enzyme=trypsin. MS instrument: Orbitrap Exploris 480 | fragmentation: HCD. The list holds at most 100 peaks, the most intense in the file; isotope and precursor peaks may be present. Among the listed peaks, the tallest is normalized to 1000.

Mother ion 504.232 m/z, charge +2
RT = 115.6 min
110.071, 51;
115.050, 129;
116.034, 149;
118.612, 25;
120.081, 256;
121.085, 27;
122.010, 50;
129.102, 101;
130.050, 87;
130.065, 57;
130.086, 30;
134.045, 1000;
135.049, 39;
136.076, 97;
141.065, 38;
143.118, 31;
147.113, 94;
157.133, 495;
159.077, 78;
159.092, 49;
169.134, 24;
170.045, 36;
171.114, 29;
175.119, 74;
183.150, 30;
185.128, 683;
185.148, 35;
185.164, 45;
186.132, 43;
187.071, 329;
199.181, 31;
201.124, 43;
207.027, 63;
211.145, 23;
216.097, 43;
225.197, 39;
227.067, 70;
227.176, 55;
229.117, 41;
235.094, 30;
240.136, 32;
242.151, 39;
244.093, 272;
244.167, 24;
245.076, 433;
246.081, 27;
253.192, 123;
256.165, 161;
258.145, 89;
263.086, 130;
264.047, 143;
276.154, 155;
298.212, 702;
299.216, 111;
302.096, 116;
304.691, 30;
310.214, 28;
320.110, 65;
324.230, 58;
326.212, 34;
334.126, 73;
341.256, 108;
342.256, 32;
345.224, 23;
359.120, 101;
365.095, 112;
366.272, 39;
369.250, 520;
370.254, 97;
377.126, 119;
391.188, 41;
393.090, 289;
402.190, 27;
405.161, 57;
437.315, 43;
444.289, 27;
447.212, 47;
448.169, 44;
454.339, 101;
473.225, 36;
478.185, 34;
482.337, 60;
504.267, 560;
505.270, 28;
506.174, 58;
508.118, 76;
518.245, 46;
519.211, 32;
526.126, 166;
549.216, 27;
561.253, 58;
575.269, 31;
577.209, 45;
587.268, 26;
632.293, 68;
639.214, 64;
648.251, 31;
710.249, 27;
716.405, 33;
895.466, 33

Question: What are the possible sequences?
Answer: ALLALC[Methylthio]GGED (confidence 0.99)

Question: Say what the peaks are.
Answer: 134.045 (y1), 263.086 (y2), 320.110 (y3), 377.126 (y4), 526.126 (y5), 639.214 (y6), 710.249 (y7), 185.128 (b2), 298.212 (b3), 369.250 (b4), 482.337 (b5), 116.034 (y1-H2O), 245.076 (y2-H2O), 302.096 (y3-H2O), 359.120 (y4-H2O), 508.118 (y5-H2O), 157.133 (a2), 341.256 (a4), 454.339 (a5), 115.050 (GG internal), 159.077 (GE-CO internal), 187.071 (GE internal), 199.181 (LL-CO internal), 207.027 (C[Methylthio]G internal), 227.176 (LL internal), 244.093 (GGE internal), 264.047 (C[Methylthio]GG internal), 334.126 (ALC[Methylthio] internal), 393.090 (C[Methylthio]GGE internal), 447.212 (LALC[Methylthio] internal), 135.049 (y1 isotope), 186.132 (b2 isotope), 246.081 (y2-H2O isotope), 299.216 (b3 isotope), 342.256 (a4 isotope), 370.254 (b4 isotope)

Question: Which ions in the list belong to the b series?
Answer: b2, b3, b4 and b5.